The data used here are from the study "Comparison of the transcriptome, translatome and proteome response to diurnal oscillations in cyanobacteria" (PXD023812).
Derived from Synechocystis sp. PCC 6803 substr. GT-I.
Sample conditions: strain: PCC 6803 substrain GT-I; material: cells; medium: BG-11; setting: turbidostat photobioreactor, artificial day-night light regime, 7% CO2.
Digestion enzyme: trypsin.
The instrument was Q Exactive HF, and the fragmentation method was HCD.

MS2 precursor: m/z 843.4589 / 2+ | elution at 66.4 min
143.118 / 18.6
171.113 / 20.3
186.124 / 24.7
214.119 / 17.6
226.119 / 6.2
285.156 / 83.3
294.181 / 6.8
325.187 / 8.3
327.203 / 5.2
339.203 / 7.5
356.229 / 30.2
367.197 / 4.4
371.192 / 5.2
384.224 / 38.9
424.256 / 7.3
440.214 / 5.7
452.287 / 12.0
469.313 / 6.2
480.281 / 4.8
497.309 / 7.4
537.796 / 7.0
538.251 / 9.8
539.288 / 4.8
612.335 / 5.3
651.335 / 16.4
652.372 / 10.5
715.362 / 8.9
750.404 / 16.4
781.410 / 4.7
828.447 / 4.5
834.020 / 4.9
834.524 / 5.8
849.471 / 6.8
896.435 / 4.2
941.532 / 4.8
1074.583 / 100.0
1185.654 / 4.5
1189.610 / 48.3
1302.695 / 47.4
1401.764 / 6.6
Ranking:
1) GLNVLDPQVVLDEFK, probability 0.99
PTMs: none; Formula: C77H124N18O24; Mass error: -0.2 ppm; Cleavages seen: 10 of 14; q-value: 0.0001; Protein: Slr0013 protein (slr0013, Q55671); Taxon: Synechocystis sp.
Annotated peaks:
143.118,a2
171.113,b2
186.124,int. NV-28
214.119,int. NV
226.119,int. PQ
285.156,b3
294.181,y2
325.187,int. PQV
327.203,int. LNV
356.229,a4
367.197,b4-17
384.224,b4
424.256,int. PQVV
440.214,int. DPQV
469.313,a5
480.281,b5-17
497.309,b5
537.796,y9(2+)
538.251,y4
612.335,b6
651.335,y5
750.404,y6
849.471,y7
1074.583,y9
1189.610,y10
1302.695,y11
1401.764,y12